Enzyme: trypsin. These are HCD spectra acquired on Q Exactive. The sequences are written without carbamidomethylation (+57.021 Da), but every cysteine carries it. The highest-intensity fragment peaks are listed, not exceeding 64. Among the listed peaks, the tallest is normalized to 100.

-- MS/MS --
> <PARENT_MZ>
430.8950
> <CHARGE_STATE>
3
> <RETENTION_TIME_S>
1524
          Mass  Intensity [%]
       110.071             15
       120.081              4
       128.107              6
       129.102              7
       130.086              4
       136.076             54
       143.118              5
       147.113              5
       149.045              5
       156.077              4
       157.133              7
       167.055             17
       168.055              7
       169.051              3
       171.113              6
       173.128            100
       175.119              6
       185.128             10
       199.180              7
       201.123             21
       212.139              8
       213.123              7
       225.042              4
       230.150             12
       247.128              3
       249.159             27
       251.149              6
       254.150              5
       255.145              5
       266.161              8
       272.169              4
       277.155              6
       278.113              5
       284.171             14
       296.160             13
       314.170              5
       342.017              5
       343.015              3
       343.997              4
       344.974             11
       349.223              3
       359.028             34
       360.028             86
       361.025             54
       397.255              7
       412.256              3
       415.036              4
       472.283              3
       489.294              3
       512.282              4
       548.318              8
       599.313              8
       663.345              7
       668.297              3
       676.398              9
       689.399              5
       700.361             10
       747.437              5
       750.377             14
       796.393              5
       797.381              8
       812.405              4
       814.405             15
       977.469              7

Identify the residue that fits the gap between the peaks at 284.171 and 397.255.
With a residue mass of 113.084, leucine or isoleucine (L/I) matches the gap of 113.084.

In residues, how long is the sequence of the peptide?
Length: 11 residues.

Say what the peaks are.
147.11 is y1 +K | 284.17 is y2 +H | 397.26 is y3 +L | 512.28 is y4 +D | 599.31 is y5 +S | 700.36 is y6 +T | 814.41 is y7 +N | 977.47 is y8 +Y | 201.12 is b2 +SL | 129.10 is y1-H2O | 130.09 is y1-NH3 | 266.16 is y2-H2O | 796.39 is y7-H2O | 797.38 is y7-NH3 | 173.13 is a2 | 110.07 is imm H | 136.08 is imm Y

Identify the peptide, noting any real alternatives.
SLLYNTSDLHK [99%]

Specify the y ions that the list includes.
y1, y2, y3, y4, y5, y6, y7 and y8.

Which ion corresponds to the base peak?
It is a2 at m/z 173.128: the first 2 residues (SL), charge 1+, minus CO.

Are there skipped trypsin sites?
No missed cleavages.

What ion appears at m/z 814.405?
m/z 814.405, ion y7, the last 7 residues (NTSDLHK), charge 1+.